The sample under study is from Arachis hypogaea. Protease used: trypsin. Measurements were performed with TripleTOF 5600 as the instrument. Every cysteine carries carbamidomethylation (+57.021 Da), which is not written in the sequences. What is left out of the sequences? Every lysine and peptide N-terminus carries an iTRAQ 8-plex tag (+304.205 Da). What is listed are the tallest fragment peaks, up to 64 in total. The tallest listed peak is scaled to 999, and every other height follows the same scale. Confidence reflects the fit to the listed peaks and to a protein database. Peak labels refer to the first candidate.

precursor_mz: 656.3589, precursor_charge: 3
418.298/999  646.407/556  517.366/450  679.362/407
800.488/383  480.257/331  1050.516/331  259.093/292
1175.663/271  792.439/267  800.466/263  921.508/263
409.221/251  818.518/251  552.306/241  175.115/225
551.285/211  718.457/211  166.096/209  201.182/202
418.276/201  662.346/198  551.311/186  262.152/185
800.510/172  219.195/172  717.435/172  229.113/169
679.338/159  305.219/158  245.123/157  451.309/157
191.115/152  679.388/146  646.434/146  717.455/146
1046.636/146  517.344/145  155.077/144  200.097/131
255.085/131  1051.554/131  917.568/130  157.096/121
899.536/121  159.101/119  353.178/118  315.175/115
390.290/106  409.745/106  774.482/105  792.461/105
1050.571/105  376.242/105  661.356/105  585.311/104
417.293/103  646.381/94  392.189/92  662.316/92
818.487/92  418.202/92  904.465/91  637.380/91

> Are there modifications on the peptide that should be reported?
No.

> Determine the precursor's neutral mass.
The calculation (m/z − 1.00728) × 3 returns 1966.055 Da.

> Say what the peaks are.
y2-NH3 245.123, internal-EE 259.093, y2 262.152, y3-NH3 392.189, y3 409.221, b1 418.298, y4 480.257, b2 517.366, y5 551.285, b3 646.407, y6-NH3 662.316, y6 679.362, b4 717.435, y7 792.439, b5-H2O 800.488, b5 818.487, b6-H2O 899.536, y8-NH3 904.465, b6 917.568, y9 1050.516, b8 1175.663

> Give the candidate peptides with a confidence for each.
IVEATVEEIQAAFSR, probability 0.99

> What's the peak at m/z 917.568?
Ion b6 is the peak at m/z 917.568: the first 6 residues (IVEATV), charge 1+.

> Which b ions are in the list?
b1, b2, b3, b4, b5, b6 and b8.